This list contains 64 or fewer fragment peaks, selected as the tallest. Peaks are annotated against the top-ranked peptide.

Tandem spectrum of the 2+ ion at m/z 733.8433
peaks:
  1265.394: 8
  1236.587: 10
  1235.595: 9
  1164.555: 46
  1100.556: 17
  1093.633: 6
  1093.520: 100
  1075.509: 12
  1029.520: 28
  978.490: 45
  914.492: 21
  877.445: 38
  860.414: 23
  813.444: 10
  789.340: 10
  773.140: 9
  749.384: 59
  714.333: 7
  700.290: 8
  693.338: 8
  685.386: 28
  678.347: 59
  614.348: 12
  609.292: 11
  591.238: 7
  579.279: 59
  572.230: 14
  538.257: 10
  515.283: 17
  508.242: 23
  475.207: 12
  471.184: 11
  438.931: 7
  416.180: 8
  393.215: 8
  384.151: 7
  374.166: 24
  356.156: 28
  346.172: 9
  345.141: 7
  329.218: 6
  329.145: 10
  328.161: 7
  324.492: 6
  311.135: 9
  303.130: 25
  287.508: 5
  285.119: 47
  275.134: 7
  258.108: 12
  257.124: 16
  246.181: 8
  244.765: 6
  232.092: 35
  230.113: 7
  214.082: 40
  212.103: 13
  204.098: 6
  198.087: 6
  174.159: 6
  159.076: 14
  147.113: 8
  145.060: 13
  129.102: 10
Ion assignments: 1093.520 y10 | 749.384 y7 | 678.347 y6 | 579.279 y5 | 285.119 b4-H2O | 1164.555 y11 | 978.490 y9 | 214.082 b3-H2O | 877.445 y8 | 232.092 b3 | 1029.520 y10-CH4SO | 685.386 y7-CH4SO | 356.156 b5-H2O | 303.130 b4 | 374.166 b5 | 508.242 y4 | 860.414 y8-NH3 | 914.492 y9-CH4SO | 515.283 y5-CH4SO | 1100.556 y11-CH4SO | 159.076 internal SA | 572.230 b7-H2O | 212.103 internal TQ-H2O | 145.060 b2 | 258.108 internal AAD | 614.348 y6-CH4SO | 1075.509 y10-H2O | 609.292 y12-H2O^2 | 471.184 b6-H2O | 789.340 b9 | 813.444 y8-CH4SO | 129.102 y1-H2O | 538.257 y10-H2O^2 | 1236.587 y12+i | 346.172 a5 | 1235.595 y12 | 147.113 y1 | 700.290 b8-H2O | 416.180 internal ADTQ | 393.215 y3 | 246.181 y2 | 230.113 internal TQ | 345.141 internal DTQ | 275.134 a4 | 329.218 y3-CH4SO | 204.098 a3
Best hit: SGSAADTQAVADM[Oxidation]VK, probability 99%
Modified residues: oxidation on M13
Formula: C58H99N17O25S
Calculated monoisotopic mass: 1465.6719 Da
Intensity explained: 88%
Bonds covered: 13 of 14
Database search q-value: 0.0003
Protein: Proteasome subunit beta (PRE3, A0A1D8PK85)
Protein positions: 65-79
Taxon: Candida albicans
Order not shown by the fragments: S1-G2

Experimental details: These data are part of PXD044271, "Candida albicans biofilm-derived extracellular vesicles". Organism of origin: Candida albicans. Experimental condition: strain: SC5314; material: biofilm-derived extracellular vesicles; medium: RPMI 1640 with HEPES; time: 48 h biofilm growth. Protease for the digest: trypsin. The mass spectrometer used for acquisition was Q Exactive HF.